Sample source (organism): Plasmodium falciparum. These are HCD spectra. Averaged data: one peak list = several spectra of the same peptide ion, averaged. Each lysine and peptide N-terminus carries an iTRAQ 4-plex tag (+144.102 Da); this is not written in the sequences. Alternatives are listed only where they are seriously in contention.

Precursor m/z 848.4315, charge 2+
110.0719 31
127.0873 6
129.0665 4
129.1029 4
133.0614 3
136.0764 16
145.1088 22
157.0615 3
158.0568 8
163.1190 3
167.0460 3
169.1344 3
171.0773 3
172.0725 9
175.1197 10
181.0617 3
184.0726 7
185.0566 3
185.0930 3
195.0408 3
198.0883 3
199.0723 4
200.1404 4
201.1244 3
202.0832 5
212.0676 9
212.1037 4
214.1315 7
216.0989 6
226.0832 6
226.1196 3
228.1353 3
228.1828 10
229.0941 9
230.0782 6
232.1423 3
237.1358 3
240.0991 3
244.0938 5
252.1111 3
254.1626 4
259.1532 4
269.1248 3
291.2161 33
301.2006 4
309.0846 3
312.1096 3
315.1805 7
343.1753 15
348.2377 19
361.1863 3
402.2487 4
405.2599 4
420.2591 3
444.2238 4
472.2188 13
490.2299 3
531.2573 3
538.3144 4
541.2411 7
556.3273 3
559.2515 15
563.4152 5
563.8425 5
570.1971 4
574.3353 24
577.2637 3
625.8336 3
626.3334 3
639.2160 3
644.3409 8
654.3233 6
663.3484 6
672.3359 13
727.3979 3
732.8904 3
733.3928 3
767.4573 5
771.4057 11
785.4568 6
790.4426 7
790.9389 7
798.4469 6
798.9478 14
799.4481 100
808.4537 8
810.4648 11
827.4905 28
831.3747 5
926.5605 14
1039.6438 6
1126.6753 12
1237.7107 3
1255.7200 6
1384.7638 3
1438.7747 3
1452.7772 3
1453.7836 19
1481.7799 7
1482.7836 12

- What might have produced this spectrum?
  S[Phospho]EESIVPRPEGK
Confidence in the match: very strong, 99%
Alternative assignments: none found

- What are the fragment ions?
  799.4481 (parent-H3PO4++) | 291.2161 (y(1)) | 827.4905 (y(6)) | 574.3353 (y(4)) | 145.1088 (tag ion) | 348.2377 (y(2)) | 343.1753 (b(2)-H3PO4) | 559.2515 (b(4)-H3PO4) | 926.5605 (y(7)) | 672.3359 (b(5)-H3PO4) | 472.2188 (b(3)-H3PO4) | 1126.6753 (y(9)) | 810.4648 (y(6)-NH3) | 771.4057 (b(6)-H3PO4) | 1255.7200 (y(10)) | 1039.6438 (y(8)) | 563.8425 (y(9)++) | 254.1626 (internal PR) | 570.1971 (b(3)) | 556.3273 (y(4)-H2O) | 312.1096 (b(1)) | 201.1244 (internal SI) | 626.3334 (b(10)-H3PO4++ isotope) | 1384.7638 (y(11)) | 639.2160 (b(4)-H2O) | 1237.7107 (y(10)-H2O) | 625.8336 (b(10)-H3PO4++)

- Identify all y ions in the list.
  y1, y2, y4, y6, y7, y8, y9, y10 and y11.

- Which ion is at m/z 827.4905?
  Ion: y(6). m/z: 827.4905. Corresponds to the last 6 residues (PRPEGK), charge 1+.

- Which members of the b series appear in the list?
  b1 and b3.